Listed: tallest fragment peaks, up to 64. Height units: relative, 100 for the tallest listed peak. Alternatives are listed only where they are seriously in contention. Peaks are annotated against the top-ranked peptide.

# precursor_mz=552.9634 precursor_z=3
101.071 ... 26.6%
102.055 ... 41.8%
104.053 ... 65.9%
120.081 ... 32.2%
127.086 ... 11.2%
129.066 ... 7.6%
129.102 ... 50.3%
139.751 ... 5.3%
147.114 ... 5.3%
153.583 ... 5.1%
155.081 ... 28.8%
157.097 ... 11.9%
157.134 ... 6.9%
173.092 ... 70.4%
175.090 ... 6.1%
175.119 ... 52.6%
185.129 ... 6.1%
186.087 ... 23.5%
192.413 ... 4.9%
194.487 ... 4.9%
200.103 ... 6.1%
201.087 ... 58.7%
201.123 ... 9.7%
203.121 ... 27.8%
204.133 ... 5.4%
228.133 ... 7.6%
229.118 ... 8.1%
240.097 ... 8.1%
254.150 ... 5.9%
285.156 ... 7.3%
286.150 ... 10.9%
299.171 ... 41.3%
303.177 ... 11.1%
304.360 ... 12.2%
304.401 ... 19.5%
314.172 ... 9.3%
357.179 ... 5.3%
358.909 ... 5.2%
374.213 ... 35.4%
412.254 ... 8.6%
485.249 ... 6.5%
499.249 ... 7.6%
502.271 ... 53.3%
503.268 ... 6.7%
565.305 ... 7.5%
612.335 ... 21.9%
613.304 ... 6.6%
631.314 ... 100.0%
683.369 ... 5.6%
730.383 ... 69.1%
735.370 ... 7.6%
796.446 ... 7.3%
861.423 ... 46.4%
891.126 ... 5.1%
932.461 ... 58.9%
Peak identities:
y5: 631.314
a2: 173.092
y6: 730.383
imm. M: 104.053
y8: 932.461
b2: 201.087
y4: 502.271
y1: 175.119
y7: 861.423
imm. E: 102.055
internal LGQ: 299.171
y3: 374.213
imm. Q: 101.071
internal GQ: 186.087
b6: 612.335
y2: 303.177
y2-NH3: 286.150
internal VE-CO: 201.123
b3: 314.172
internal LGQL: 412.254
internal VE: 229.118
b5: 499.249
b8: 796.446
internal LA-CO: 157.134
y5-H2O: 613.304
y4-NH3: 485.249
internal LA: 185.129
internal QA: 200.103
y6-NH3++: 357.179
First choice: AELGQLLAMVEQAQR
Confidence: 99%
Could also be: none
Mods: none | Explained intensity: 74% | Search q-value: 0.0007 | Measured neutral mass: 1655.868 Da | Order not shown by the fragments: A1-E2, G4-Q5

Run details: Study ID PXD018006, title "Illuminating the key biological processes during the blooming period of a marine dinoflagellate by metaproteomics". The sample was sourced from Prorocentrum donghaiense. Sample details: material: cells (field phytoplankton); setting: coastal sea, dinoflagellate bloom area; extract: tryptic peptides, high-pH reversed-phase fraction. Peptides were generated by digestion with trypsin. Peptides were fragmented with HCD and the spectra were recorded on Q Exactive HF.